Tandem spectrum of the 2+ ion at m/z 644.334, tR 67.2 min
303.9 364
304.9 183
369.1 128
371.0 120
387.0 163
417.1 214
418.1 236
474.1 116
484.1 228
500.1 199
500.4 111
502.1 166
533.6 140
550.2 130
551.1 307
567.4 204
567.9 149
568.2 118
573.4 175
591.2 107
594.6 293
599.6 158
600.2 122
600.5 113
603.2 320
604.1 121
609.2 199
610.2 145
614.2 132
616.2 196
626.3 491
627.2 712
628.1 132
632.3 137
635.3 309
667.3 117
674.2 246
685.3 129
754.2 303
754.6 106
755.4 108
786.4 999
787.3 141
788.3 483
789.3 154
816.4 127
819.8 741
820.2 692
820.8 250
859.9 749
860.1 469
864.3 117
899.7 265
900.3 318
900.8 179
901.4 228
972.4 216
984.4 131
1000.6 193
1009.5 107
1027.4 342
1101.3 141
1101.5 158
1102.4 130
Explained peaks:
* 303.9 = y2
* 417.1 = y3
* 603.2 = y4
* 674.2 = y5
* 788.3 = y6
* 901.4 = y7
* 972.4 = y8
* 1101.5 = y9
* 551.1 = y9^2+
* 387.0 = b4
* 500.1 = b5
* 614.2 = b6
* 685.3 = b7
* 984.4 = b9
* 369.1 = b4-H2O
* 635.3 = precursor-H2O^2+
* 604.1 = y4 iso1
* 789.3 = y6 iso1
* 1102.4 = y9 iso1
Candidate: SVEAINAWIER [confident, 99%]
Modifications: none | Formula: C57H90N16O18 | Calculated monoisotopic mass: 1286.6619 Da | Matched intensity: 27% | Bonds covered: 8 of 10 | Stretches of unproven order: S1-V2, E10-R11

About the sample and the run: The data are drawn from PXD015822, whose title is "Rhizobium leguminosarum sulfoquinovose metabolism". The biological source of the sample is Rhizobium cf. leguminosarum. Conditions of this sample: material: whole cell lysate; treatment: sulfoquinovose. Peptides were generated by digestion with trypsin. Instrument and fragmentation method: LTQ Orbitrap Elite, CID. Fragment m/z values are accurate only to about 0.5.